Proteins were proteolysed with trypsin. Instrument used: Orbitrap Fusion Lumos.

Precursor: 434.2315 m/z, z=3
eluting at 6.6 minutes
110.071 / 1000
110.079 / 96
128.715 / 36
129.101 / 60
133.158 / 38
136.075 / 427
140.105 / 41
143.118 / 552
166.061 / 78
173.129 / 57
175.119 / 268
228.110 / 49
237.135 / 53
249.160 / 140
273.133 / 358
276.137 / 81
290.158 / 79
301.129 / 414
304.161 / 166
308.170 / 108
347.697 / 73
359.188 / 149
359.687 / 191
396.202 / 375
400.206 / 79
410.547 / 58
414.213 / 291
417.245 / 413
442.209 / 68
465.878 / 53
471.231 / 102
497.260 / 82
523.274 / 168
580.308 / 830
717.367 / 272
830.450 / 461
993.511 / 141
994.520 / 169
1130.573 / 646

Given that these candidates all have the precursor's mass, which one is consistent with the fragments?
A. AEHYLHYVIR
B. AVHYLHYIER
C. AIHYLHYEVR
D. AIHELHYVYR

B fits best.

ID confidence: confident, 99%
Peak annotations: immonium H = 110.071, y(4) = 580.308, y(8) = 1130.573, a(2) = 143.118, y(6) = 830.450, immonium Y = 136.075, HY internal = 301.129, y(3) = 417.245, HY-CO internal = 273.133, HYL internal = 414.213, y(5) = 717.367, y(1) = 175.119, y(7) isotope = 994.520, y(2) = 304.161, y(5)++ = 359.188, y(7) = 993.511, b(3) = 308.170, b(4) = 471.231, y(7)++ = 497.260, b(3)-H2O = 290.158, VH internal = 237.135